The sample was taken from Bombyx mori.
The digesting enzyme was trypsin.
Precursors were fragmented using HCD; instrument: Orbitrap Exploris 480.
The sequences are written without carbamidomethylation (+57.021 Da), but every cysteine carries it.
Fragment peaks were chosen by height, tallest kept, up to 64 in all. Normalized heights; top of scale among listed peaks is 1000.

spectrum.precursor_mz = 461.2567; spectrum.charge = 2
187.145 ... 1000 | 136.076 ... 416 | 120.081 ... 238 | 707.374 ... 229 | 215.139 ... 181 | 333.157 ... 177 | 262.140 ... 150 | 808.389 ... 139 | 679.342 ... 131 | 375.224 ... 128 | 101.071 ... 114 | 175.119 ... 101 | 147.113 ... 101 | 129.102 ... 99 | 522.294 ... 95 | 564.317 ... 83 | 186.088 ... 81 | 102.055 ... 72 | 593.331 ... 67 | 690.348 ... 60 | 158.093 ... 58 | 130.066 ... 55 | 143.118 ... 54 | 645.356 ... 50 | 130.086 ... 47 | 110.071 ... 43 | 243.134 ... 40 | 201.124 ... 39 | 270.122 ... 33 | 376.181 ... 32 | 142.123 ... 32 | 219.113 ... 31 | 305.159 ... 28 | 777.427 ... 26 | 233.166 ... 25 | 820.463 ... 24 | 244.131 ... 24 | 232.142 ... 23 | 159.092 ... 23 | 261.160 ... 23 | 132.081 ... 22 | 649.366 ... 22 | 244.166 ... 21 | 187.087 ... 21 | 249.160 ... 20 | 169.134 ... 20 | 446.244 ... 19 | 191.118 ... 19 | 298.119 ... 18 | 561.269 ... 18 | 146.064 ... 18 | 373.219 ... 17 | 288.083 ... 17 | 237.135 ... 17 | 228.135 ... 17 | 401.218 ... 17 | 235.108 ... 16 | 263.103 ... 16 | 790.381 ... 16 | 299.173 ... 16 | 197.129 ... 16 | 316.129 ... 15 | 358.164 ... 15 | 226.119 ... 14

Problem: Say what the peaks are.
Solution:
y1: 147.113
y2: 262.140
y3: 375.224
y4: 522.294
y5: 593.331
y6: 707.374
y7: 820.463
b2: 215.139
y1-H2O: 129.102
y1-NH3: 130.086
y2-H2O: 244.131
y6-NH3: 690.348
b2-H2O: 197.129
a2: 187.145
int(NA-CO): 158.093
int(NA): 186.088
int(AF-CO): 191.118
int(AF): 219.113
int(LN): 228.135
int(FL-CO): 233.166
int(FL): 261.160
int(LNA): 299.173
int(NAF): 333.157
int(LNAF): 446.244
imm F: 120.081

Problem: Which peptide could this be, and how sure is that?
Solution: TLNAFLDK, secure
Probable co-eluting peptide: IEDFLER, 2+, precursor 461.24. Ions: y1 175.119, b2 243.134, b3 358.164, y4 564.317, y5 679.342, y6 808.389